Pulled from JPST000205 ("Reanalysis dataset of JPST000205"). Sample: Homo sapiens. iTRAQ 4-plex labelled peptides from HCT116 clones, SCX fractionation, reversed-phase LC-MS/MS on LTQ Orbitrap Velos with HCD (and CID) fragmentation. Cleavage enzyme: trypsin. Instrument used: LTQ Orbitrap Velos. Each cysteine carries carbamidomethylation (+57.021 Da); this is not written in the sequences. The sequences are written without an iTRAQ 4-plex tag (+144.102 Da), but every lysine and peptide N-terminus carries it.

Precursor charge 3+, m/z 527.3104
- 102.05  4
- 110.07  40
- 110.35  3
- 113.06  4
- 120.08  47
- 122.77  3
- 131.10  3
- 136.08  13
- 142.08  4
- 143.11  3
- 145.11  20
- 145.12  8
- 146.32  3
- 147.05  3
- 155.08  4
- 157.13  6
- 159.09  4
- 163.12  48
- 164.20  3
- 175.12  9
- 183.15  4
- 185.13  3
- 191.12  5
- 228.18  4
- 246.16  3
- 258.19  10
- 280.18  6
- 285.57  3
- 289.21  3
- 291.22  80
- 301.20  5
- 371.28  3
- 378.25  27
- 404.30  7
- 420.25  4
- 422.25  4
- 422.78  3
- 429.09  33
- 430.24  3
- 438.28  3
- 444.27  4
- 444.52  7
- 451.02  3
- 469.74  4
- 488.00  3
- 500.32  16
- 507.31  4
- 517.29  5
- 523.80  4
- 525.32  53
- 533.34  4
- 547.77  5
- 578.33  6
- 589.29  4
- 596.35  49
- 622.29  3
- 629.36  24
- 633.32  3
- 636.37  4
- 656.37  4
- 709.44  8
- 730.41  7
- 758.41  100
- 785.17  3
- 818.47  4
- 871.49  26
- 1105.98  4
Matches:
1) LLEEEIIAFSK: 99%
PTMs: only the fixed ones; Formula: C68[13C]6H122N14[15N]2O21; Share of listed intensity explained: 58%; Cleavages seen: 9 of 10; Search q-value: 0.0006; Order not shown by the fragments: L2-E3
Annotation: 102.05: imm. E | 120.08: imm. F | 157.13: internal-IA-CO | 185.13: internal-IA | 258.19: b1 | 291.22: y1 | 378.25: y2 | 500.32: b3 | 507.31: y3-H2O | 525.32: y3 | 596.35: y4 | 629.36: b4 | 709.44: y5 | 730.41: a5 | 758.41: b5 | 871.49: b6